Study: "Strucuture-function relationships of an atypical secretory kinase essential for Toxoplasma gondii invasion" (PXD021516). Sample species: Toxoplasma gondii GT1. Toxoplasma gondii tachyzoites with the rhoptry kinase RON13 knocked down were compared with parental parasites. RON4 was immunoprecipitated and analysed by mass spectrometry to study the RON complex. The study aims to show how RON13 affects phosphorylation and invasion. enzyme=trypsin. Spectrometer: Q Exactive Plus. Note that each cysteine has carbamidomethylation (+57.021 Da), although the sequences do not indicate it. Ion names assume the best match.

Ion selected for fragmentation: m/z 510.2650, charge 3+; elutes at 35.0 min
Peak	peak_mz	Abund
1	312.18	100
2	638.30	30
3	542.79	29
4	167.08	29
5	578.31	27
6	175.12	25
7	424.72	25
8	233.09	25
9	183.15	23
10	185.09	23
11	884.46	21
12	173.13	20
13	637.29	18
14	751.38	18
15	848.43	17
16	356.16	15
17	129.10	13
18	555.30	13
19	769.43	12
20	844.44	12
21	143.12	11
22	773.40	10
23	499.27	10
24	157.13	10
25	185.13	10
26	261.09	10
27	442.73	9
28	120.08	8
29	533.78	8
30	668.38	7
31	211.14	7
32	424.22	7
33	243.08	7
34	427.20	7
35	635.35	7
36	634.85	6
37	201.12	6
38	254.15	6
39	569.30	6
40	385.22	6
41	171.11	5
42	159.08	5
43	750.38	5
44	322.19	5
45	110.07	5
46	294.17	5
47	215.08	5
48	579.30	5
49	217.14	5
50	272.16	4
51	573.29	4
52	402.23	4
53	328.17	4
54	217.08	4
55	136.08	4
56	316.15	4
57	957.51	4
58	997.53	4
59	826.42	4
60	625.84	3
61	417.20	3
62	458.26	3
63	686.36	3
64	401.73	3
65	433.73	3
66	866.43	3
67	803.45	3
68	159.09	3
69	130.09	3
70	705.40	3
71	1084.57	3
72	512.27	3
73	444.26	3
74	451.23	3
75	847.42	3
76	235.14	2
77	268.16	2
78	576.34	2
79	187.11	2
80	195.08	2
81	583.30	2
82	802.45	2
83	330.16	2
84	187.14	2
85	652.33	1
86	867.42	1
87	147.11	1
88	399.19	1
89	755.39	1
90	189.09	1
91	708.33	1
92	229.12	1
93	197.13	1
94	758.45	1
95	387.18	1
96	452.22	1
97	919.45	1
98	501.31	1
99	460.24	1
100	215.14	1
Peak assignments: 110.07 H immonium, 157.13 internal LA-CO, 159.08 internal AS, 173.13 internal SI-CO, 175.12 y1, 185.13 internal LA, 187.14 internal TL-CO, 189.09 internal DT-CO, 197.13 internal TL-H2O, 201.12 internal SI, 215.14 internal TL, 217.08 internal DT, 229.12 internal ID, 233.09 a2, 243.08 b2-H2O, 254.15 internal LAS-H2O, 261.09 b2, 272.16 internal LAS, 294.17 y2-H2O, 312.18 y2, 316.15 internal SID, 330.16 internal IDT, 356.16 b3-H2O, 385.22 y6++, 387.18 internal ASID, 417.20 internal SIDT, 427.20 y3, 433.73 y7-H2O++, 442.73 y7++, 458.26 internal DTLK, 499.27 y8++, 533.78 y9-H2O++, 542.79 y9++, 555.30 y4, 569.30 y10-H2O++, 578.31 y10++, 625.84 y11-H2O++, 634.85 y11++, 635.35 y11++ isotope, 668.38 y5, 769.43 y6, 867.42 y7-NH3, 884.46 y7, 997.53 y8, 1084.57 y9
First choice: EMLASIDTLKDHR
Confidence: 0.99
Mods: none
Chemical formula: C64H109N19O22S
Explained intensity: 56%
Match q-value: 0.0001
Taxon: Toxoplasma gondii
Precursor neutral mass: 1527.773 Da
Stretches of unproven order: E1-M2